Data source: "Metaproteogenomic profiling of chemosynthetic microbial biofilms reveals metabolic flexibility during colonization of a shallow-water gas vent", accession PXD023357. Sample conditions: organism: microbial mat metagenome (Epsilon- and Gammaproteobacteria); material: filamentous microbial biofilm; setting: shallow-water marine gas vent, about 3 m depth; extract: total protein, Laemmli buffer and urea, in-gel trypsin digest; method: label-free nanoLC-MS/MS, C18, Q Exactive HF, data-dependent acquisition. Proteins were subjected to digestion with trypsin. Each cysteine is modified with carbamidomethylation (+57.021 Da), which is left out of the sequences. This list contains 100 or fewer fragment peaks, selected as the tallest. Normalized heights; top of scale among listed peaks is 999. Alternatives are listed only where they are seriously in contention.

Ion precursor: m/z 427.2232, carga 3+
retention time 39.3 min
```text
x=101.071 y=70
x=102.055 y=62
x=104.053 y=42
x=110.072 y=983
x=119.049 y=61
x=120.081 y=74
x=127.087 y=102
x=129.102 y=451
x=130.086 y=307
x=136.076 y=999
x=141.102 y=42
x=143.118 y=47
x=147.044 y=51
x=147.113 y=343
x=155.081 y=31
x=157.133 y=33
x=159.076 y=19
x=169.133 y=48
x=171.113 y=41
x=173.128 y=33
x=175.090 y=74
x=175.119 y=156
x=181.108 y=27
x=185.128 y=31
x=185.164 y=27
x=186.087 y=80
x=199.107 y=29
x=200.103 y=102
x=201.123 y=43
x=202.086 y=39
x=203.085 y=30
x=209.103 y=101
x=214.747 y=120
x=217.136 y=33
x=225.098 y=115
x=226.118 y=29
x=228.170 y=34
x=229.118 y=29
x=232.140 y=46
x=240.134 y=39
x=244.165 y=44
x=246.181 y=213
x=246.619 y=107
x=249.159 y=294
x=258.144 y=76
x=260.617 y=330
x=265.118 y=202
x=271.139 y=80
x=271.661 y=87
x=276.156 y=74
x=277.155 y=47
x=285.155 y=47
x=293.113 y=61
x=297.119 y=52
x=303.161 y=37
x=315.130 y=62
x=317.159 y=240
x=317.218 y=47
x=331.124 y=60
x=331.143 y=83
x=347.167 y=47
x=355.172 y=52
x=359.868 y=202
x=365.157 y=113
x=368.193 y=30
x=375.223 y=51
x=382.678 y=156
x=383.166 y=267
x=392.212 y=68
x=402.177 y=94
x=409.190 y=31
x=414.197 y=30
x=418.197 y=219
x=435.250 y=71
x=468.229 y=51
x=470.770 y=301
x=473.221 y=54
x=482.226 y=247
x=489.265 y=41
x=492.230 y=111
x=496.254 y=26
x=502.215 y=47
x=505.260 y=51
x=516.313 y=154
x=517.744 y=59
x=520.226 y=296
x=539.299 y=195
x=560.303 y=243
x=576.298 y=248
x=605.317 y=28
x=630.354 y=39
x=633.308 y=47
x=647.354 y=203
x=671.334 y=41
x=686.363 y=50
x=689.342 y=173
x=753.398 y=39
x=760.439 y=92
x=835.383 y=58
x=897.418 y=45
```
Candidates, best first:
- HSSAHLMAQAVK (99%)
Mods: none
Chemical formula: C54H90N18O16S
Precursor mass error: -2.0 ppm
Backbone bonds with an ion: 9 of 11
Peak annotations: y1+ = 147.11; y2+ = 246.18; y3+ = 317.22; y5+ = 516.31; y6+ = 647.35; y7+ = 760.44; b2+ = 225.10; b4+ = 383.17; b5+ = 520.23; b5++ = 260.62; b6+ = 633.31; b6++ = 317.16; b7++ = 382.68; b8+ = 835.38; b8++ = 418.20; b9++ = 482.23; b10++ = 517.74; y1-H2O+ = 129.10; y1-NH3+ = 130.09; y2-H2O+ = 228.17; b4-H2O+ = 365.16; b5-H2O+ = 502.22; b8-H2O++ = 409.19; b9-H2O++ = 473.22; a4+ = 355.17; a5+ = 492.23; a6+ = 605.32; internal AV-CO = 143.12; internal SA = 159.08; internal AV = 171.11; internal MA-CO = 175.09; internal AH-CO = 181.11; internal AQ = 200.10; internal MA = 203.09; internal AH = 209.10; internal AQA = 271.14; internal MAQ = 331.14; internal MAQA = 402.18; Q immonium = 101.07; M immonium = 104.05; H immonium = 110.07